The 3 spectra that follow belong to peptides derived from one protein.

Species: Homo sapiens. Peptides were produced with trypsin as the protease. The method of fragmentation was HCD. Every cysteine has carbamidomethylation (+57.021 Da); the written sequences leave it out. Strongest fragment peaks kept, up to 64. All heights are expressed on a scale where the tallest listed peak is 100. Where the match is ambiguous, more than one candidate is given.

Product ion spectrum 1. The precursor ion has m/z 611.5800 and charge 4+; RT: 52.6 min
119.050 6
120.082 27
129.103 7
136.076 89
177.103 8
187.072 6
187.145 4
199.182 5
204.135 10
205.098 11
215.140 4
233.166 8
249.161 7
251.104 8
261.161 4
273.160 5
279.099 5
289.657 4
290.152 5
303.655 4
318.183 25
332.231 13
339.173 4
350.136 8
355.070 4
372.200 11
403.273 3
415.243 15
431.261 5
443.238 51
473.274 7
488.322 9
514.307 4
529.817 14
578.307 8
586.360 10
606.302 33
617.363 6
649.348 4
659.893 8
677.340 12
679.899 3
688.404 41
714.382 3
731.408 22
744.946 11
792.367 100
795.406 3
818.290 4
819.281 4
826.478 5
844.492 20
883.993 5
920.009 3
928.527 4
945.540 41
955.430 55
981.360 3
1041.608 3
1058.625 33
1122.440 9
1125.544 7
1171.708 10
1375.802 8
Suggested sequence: RSQAYADYIGFILTLNEGVKGK
Match probability: 99%
Not ruled out: none found
Fragment ions: 792.367 [b7] | 136.076 [imm Y] | 955.430 [b8] | 443.238 [b4] | 688.404 [y13 2+] | 945.540 [y9] | 606.302 [b5] | 1058.625 [y10] | 120.082 [imm F] | 318.183 [internal IGF] | 731.408 [y7] | 844.492 [y8] | 415.243 [a4] | 529.817 [y10 2+] | 332.231 [y3] | 677.340 [b6] | 372.200 [b3] | 205.098 [internal GF] | 744.946 [y14 2+] | 204.135 [y2] | 586.360 [y11 2+] | 1171.708 [y11] | 488.322 [y5] | 350.136 [internal YAD] | 659.893 [y12 2+] | 177.103 [internal GF-CO] | 251.104 [internal DY-CO] | 578.307 [a5] | 1375.802 [y13] | 233.166 [internal FI-CO] | 129.103 [y1-H2O] | 1125.544 [b10] | 473.274 [y9 2+] | 617.363 [y6] | 187.072 [internal AD] | 883.993 [y16 2+] | 279.099 [internal DY] | 826.478 [y15 2+] | 303.655 [b5 2+] | 649.348 [a6] | 187.145 [internal LT-CO] | 261.161 [internal FI] | 339.173 [b6 2+] | 215.140 [internal LT] | 714.382 [y7-NH3] | 1041.608 [y10-NH3]

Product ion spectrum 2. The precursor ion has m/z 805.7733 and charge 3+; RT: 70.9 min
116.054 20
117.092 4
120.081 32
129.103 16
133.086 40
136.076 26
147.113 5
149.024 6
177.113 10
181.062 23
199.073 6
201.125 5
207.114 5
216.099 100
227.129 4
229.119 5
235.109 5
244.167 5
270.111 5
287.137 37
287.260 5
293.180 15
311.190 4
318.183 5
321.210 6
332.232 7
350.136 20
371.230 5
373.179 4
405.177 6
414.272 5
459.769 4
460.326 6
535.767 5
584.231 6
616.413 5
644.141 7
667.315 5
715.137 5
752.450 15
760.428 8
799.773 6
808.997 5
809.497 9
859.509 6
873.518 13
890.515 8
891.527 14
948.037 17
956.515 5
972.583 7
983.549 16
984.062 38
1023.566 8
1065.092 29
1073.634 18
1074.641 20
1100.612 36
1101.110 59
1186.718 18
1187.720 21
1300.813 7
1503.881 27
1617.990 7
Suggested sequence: SQAYADYIGFILTLNEGVKGKK
Match probability: 99%
Not ruled out: none found
Fragment ions: 216.099 [b2] | 1101.110 [y20 2+ iso1] | 287.137 [b3] | 1100.612 [y20 2+] | 120.081 [imm F] | 1065.092 [y19 2+] | 1503.881 [y14] | 136.076 [imm Y] | 1187.720 [y11 iso1] | 1074.641 [y10 iso1] | 350.136 [internal YAD] | 1186.718 [y11] | 1073.634 [y10] | 948.037 [y17 2+] | 129.103 [y1-H2O] | 983.549 [y18 2+] | 752.450 [y14 2+] | 809.497 [y15 2+ iso1] | 890.515 [y16 2+] | 332.232 [y3] | 972.583 [y9] | 859.509 [y8] | 199.073 [b2-NH3] | 799.773 [precursor-H2O 3+] | 460.326 [y4] | 808.997 [y15 2+] | 616.413 [y6] | 235.109 [internal AY] | 318.183 [internal IGF] | 270.111 [b3-NH3] | 147.113 [y1] | 207.114 [internal AY-CO]

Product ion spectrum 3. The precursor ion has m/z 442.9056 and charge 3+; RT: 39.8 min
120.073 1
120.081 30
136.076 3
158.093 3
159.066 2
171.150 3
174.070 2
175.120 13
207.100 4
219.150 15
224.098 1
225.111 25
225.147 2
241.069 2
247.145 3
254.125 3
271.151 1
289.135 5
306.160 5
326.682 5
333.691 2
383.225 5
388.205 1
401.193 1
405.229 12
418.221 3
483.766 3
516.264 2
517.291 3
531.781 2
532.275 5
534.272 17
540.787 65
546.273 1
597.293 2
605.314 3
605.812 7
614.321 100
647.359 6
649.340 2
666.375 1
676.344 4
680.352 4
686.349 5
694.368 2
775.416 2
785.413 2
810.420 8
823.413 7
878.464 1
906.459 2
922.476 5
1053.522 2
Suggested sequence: VFNRYLEVMR
Match probability: 99%
Not ruled out: none found
Fragment ions: 614.321 [y9 2+] | 540.787 [y8 2+] | 120.081 [imm F] | 534.272 [y4] | 219.150 [a2] | 175.120 [y1] | 405.229 [y3] | 810.420 [y6] | 605.812 [y9-NH3 2+] | 647.359 [y5] | 532.275 [y8-NH3 2+] | 289.135 [y2-NH3] | 922.476 [b7] | 306.160 [y2] | 680.352 [b5] | 418.221 [internal FNR] | 517.291 [b4] | 136.076 [imm Y] | 158.093 [y1-NH3] | 605.314 [y9-H2O 2+] | 483.766 [y7 2+] | 247.145 [b2] | 531.781 [y8-H2O 2+] | 516.264 [y4-H2O] | 271.151 [internal NR] | 388.205 [y3-NH3]

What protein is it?
Serine/threonine-protein phosphatase 2A activator (PTPA, Q15257).

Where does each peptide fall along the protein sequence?
RSQAYADYIGFILTLNEGVKGK (41-62), SQAYADYIGFILTLNEGVKGKK (42-63), VFNRYLEVMR (219-228).

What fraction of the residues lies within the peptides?
Sequence coverage is 9% (33 of 358 residues).